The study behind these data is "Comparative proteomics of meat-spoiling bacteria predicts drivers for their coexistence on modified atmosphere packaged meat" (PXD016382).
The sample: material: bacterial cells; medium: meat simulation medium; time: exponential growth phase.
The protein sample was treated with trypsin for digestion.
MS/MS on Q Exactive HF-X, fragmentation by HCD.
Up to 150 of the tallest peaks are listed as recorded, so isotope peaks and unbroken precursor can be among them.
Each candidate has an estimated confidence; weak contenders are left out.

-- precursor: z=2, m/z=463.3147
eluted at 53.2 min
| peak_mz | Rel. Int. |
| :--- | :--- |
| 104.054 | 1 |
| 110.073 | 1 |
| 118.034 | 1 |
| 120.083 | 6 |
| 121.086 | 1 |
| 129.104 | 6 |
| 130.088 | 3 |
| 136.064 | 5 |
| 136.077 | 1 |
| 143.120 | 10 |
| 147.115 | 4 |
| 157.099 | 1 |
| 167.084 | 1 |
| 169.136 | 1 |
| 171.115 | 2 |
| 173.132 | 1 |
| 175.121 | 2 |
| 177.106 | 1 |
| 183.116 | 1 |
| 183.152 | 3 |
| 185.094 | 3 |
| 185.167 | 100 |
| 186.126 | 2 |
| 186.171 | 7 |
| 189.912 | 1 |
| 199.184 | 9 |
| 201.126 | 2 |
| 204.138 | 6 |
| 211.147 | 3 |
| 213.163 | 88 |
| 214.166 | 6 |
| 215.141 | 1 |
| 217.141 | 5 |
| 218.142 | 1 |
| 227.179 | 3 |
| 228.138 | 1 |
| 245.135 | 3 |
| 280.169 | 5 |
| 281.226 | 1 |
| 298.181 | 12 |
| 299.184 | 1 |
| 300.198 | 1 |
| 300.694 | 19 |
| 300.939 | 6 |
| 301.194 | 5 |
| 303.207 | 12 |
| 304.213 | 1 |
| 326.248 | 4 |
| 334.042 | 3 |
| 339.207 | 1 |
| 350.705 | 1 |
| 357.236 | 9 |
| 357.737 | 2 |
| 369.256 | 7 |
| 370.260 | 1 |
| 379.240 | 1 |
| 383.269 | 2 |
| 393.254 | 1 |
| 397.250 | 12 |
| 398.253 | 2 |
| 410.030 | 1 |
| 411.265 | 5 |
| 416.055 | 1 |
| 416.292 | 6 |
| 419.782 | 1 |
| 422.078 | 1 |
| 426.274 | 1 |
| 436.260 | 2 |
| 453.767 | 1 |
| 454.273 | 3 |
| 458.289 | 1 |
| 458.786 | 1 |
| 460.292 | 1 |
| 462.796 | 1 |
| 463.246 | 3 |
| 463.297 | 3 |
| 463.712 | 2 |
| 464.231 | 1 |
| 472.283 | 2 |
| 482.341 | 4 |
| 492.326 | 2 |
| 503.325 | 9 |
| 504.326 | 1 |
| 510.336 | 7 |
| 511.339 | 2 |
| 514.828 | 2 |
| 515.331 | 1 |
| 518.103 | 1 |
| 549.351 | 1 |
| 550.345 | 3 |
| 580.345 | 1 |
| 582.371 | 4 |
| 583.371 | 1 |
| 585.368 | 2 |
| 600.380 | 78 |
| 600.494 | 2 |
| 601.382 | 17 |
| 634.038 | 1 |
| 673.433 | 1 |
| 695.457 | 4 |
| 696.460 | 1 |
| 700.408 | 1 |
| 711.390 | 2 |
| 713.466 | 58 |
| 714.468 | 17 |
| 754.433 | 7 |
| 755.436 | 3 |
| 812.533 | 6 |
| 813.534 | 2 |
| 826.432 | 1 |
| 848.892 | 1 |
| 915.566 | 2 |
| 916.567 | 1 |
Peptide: LVLPSLVGK - 0.99
Formula: C44H80N10O11
Precursor error: +15.2 ppm
Matched intensity: 80%
Cleavages seen: 8 of 8
Order not shown by the fragments: none
Peak identities:
185.17  a_2
213.16  b_2
600.38  y_6
713.47  y_7
300.69  y_6++
714.47  y_7 13C
601.38  y_6 13C
298.18  internal LPS
303.21  y_3
397.25  internal VLPS
503.33  y_5
357.24  y_7++
510.34  b_5
186.17  a_2 13C
214.17  b_2 13C
812.53  y_8
204.14  y_2
416.29  y_4
129.10  y_1-H2O
280.17  internal LPS-H2O
301.19  y_6++ 13C
411.27  internal LPSL
326.25  b_3
147.12  y_1
482.34  a_5
695.46  y_7-H2O
582.37  y_6-H2O
211.15  internal LP
183.15  internal LP-CO
185.09  internal PS
454.27  internal PSLVG
130.09  y_1-NH3
357.74  y_7++ 13C
492.33  b_5-H2O
813.53  y_8 13C
201.13  internal SL
398.25  internal VLPS 13C
186.13  y_2-H2O
511.34  b_5 13C
504.33  y_5 13C
299.18  internal LPS 13C
696.46  y_7-H2O 13C
183.12  internal SL-H2O
167.08  internal PS-H2O
157.10  internal VG
300.20  internal SLV
304.21  y_3 13C
583.37  y_6-H2O 13C
173.13  internal SL-CO